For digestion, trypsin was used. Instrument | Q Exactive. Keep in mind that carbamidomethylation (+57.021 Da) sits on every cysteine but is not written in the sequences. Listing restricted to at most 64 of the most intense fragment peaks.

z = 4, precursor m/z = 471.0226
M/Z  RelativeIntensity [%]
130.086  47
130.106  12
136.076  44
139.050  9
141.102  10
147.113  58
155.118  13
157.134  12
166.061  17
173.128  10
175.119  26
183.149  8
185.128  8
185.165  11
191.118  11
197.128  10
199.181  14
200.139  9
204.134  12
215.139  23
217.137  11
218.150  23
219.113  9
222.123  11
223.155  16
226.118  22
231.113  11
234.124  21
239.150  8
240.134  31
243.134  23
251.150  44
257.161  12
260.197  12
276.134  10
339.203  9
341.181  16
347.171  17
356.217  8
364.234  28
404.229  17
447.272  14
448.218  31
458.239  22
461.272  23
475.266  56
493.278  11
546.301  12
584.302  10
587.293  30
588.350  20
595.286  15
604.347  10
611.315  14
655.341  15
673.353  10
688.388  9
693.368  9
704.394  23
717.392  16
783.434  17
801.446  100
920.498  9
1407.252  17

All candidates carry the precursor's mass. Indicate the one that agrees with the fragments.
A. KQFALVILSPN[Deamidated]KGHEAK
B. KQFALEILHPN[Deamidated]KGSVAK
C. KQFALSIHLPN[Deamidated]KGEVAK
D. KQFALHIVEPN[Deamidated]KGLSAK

It is B, KQFALEILHPN[Deamidated]KGSVAK.

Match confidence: 98%
Identified fragments: {"y1-NH3": 130.086, "y1": 147.113, "int AL-CO": 157.134, "int AL": 185.128, "int FA-CO": 191.118, "y6(3+)": 197.128, "y2-H2O": 200.139, "int LE-CO": 215.139, "y2": 218.150, "int FA": 219.113, "int LH-CO": 223.155, "b2-H2O": 239.150, "b2-NH3": 240.134, "int LE": 243.134, "int LH": 251.150, "b2": 257.161, "int QF": 276.134, "int PN[Deamidated]K": 341.181, "int QFA": 347.171, "int LEI": 356.217, "int ILH": 364.234, "b3": 404.229, "a4": 447.272, "b4-NH3": 458.239, "y5": 461.272, "b4": 475.266, "b13(3+)": 493.278, "int PN[Deamidated]KGSV": 584.302, "b5": 588.350, "y7": 704.394, "b6": 717.392, "y8-H2O": 783.434, "y8": 801.446, "y9-H2O": 920.498}